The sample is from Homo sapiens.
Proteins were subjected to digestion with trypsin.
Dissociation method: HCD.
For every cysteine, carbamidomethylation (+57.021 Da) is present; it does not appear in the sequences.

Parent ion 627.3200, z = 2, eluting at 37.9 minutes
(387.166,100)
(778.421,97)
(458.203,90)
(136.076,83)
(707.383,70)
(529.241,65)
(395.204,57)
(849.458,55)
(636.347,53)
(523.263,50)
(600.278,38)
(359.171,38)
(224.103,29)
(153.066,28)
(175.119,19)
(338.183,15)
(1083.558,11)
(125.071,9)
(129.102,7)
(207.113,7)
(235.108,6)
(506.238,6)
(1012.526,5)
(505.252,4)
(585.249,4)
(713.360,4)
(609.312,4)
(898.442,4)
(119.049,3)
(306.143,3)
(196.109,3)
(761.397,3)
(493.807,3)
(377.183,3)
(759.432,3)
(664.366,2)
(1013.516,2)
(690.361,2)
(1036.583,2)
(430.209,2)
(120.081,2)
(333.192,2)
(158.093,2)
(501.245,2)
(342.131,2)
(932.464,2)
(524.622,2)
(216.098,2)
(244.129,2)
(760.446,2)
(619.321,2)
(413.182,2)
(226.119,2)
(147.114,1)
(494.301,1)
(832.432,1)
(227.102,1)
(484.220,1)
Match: [+42.0106]-AGAYAAALQGYR
ID confidence: very strong, 99%
Mods: acetylation on the N-terminus | Explained intensity: 89% | Protein match: Sorting nexin-15 (SNX15, Q9NRS6)
Fragment ions: y(1) +R 175.119, y(2) +Y 338.183, y(3) +G 395.204, y(4) +Q 523.263, y(5) +L 636.347, y(6) +A 707.383, y(7) +A 778.421, y(8) +A 849.458, y(9) +Y 1012.526, y(10) +A 1083.558, y(1)-NH3 158.093, y(4)-H2O 505.252, y(4)-NH3 506.238, y(5)-NH3 619.321, y(6)-NH3 690.361, y(7)-NH3 761.397, y(8)-NH3 832.432, b(2)-H2O 153.066, b(3)-H2O 224.103, b(4)-H2O 387.166, b(5)-H2O 458.203, b(6)-H2O 529.241, b(7)-H2O 600.278, b(8)-H2O 713.360, b(10)-H2O 898.442, AY-CO internal 207.113, AY internal 235.108, AYA internal 306.143, AYAA internal 377.183, Y immonium 136.076